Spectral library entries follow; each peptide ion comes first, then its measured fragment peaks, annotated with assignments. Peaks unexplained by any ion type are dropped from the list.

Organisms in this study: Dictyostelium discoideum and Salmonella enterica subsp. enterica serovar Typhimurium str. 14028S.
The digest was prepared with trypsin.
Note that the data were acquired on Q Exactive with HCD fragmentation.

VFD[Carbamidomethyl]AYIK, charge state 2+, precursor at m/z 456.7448
120.080=100 imm F
129.102=31 y1-H2O
130.086=24 y1-NH3
136.075=12 imm Y
147.112=35 y1
216.096=8 int D[Carbamidomethyl]A-CO
219.148=52 a2
235.106=6 int AY
244.091=36 int D[Carbamidomethyl]A
247.142=8 b2
260.195=18 y2
320.122=16 int FD[Carbamidomethyl]
391.159=29 int FD[Carbamidomethyl]A
407.155=34 int D[Carbamidomethyl]AY
407.207=5 y6²⁺
419.193=4 b3
423.257=13 y3
494.294=15 y4
554.222=11 int FD[Carbamidomethyl]AY
666.341=47 y5
813.410=38 y6
Reliability: probable, 90%

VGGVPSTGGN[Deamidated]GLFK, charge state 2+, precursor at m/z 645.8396
120.081=21 imm F
129.102=38 a2
130.086=4 y1-NH3
147.112=9 y1
157.097=18 b2
167.081=1 int PS-H2O
185.092=6 int PS
186.123=15 a3
189.086=2 int ST
197.128=1 int VP
214.118=71 b3
285.191=77 a4
294.180=6 y2
311.171=3 int GGVP
313.186=12 b4
388.699=2 y8-H2O²⁺
464.285=15 y4
480.739=3 y10-H2O²⁺
489.746=30 y10²⁺
515.209=6 int PSTGGN[Deamidated]
636.326=4 y6
693.352=10 y7
694.345=3 b9-H2O
794.400=13 y8
863.418=2 y9-H2O
881.434=16 y9
960.475=8 y10-H2O
978.485=100 y10
1191.585=3 y13
Reliability: confident, 98%